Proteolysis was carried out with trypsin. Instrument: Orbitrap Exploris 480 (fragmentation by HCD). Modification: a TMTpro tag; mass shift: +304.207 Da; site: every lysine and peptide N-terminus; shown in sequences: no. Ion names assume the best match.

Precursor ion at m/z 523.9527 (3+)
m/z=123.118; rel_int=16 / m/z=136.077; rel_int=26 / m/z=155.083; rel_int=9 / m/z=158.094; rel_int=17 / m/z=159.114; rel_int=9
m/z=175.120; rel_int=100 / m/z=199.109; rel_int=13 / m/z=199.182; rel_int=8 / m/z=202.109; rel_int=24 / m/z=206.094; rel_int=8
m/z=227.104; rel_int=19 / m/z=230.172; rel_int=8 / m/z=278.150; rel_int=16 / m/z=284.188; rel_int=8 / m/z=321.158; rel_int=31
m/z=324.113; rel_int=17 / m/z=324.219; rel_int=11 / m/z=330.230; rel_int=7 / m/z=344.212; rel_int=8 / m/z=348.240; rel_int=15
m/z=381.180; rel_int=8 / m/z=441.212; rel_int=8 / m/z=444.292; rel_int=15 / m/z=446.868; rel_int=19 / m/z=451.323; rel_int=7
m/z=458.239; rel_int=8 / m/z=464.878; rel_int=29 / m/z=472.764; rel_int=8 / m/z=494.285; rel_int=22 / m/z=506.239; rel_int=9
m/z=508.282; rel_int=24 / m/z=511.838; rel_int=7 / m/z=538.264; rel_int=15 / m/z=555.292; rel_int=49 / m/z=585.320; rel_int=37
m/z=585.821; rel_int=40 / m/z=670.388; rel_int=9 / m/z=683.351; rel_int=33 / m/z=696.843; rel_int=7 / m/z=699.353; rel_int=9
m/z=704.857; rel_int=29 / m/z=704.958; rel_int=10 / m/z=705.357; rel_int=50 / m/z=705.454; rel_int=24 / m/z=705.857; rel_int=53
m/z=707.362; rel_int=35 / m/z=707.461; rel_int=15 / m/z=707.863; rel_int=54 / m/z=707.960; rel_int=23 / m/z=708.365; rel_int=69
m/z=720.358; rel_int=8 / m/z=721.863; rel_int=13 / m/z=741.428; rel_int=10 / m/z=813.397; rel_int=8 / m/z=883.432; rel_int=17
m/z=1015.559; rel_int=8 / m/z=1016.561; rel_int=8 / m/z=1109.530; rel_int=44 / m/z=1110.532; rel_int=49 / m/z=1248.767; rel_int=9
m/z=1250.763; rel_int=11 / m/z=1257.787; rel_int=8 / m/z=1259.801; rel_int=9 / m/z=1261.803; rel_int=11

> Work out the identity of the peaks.
175.120 (y1+ +R), 458.239 (y4+ +GPE), 555.292 (y5+ +P), 278.150 (y5++), 683.351 (y7+ +GA), 883.432 (y9+ +AE), 1109.530 (y11+ +PE), 344.212 (b3++ +RPE), 472.764 (b6++ +AEG), 1015.559 (b7+ +A), 508.282 (b7++), 585.320 (b9++ +PG), 158.094 (y1-NH3+), 441.212 (y4-NH3+), 538.264 (y5-NH3+), 670.388 (b3-NH3+), 741.428 (b4-NH3+), 381.180 (int(PGPE)), 585.821 (b9++ isotope), 1016.561 (b7+ isotope), 1110.532 (y11+ isotope)

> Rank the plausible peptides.
- RPEAEGAPGPER (prob. 0.99)

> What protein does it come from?
OTU domain-containing protein 7A (Otud7a, Q8R554), residues 698 to 709.